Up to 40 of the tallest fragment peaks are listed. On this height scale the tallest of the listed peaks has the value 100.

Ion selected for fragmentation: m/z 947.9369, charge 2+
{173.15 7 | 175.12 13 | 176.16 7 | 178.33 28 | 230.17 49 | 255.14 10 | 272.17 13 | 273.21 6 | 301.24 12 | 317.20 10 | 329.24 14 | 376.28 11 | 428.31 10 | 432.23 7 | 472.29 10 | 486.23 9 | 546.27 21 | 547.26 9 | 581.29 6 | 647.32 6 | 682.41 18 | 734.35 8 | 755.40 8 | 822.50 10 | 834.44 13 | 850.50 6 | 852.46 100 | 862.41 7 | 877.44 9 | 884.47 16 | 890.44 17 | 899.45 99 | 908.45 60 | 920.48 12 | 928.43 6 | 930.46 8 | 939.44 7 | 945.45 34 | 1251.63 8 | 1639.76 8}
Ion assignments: 175.12 y1+, 272.17 y2+, 472.29 y4+, 755.40 y7+, 852.46 y8+, 317.20 b1+, 546.27 b3+, 647.32 b4+, 734.35 b5+, 862.41 b6+, 255.14 y2-NH3+, 834.44 y8-H2O+, 1251.63 y12-H3PO4+, 945.45 b7-H3PO4+, 581.29 PPGETV internal, 230.17 intact tag
Proposed sequence: [TMT6plex]-SNDTSQT[Phospho]PPGETVPR, probability 98%
Calculated monoisotopic mass: 1893.8672 Da; Precursor error: -4.2 ppm; Matched intensity: 44%; Backbone bonds with an ion: 10 of 14; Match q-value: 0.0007; Source protein: Calpastatin (Cast, P51125); Taxon: Mus musculus; Neutral mass: 1893.859 Da; Order not fixed by the main ion series: N2-D3, P9-E11, T12-V13

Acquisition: Sample from Mus musculus. The sample: strain: C57BL/6J; material: quadriceps muscle; extract: TiO2 phosphopeptide enrichment (acetyl-lysine flow-through); sex: female; mixed groups: young, aged, aged + Corylin, pooled reference. Proteins were subjected to digestion with trypsin. The instrument in this experiment was Orbitrap Fusion Lumos.